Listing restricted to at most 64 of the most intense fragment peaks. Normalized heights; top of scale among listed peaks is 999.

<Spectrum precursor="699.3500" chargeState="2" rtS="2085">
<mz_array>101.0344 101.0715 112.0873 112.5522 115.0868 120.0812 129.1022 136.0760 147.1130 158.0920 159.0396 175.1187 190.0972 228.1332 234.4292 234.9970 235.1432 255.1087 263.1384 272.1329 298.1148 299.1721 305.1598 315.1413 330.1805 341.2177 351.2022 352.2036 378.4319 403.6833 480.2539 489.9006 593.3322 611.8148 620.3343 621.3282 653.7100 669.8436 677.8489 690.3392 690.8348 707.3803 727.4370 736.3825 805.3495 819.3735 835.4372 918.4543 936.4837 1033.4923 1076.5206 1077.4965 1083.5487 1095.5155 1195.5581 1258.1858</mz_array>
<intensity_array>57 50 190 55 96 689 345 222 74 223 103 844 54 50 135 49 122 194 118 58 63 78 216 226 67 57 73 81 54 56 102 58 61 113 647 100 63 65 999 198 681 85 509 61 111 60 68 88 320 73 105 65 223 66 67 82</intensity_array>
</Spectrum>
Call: (carb)-DRFTQNLSAFR
Estimated probability: 99%
Lower-ranked matches: n/a
PTMs: carbamylation on the N-terminus
Formula: C60H92N20O19
Bond coverage: 9 of 10
Order taken from the database: S8-A9
Labelled peaks:
imm. Q	101.0715
imm. R-NH3	112.0873
imm. F	120.0812
y1-NH3	158.0920
b1	159.0396
y1	175.1187
int. NL	228.1332
b2-NH3	298.1148
y2-NH3	305.1598
b2	315.1413
y4	480.2539
y5	593.3322
y10-NH3++	611.8148
y10++	620.3343
prec-H2O++	690.3392
prec-NH3++	690.8348
y6	707.3803
b6	805.3495
y7	835.4372
b7	918.4543
y8	936.4837
b9	1076.5206
y9	1083.5487

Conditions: In terms of species, the sample is from Homo sapiens. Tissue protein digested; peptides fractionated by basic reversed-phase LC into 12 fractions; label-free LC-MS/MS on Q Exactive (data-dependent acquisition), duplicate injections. Experimental condition: material: lung tissue; clinical group: lung squamous cell carcinoma tumor; method: label-free LC-MS/MS, Q Exactive, basic reversed-phase fractionation; fraction: bRPLC fraction 09. Digestion protease: trypsin. Fragmented using HCD.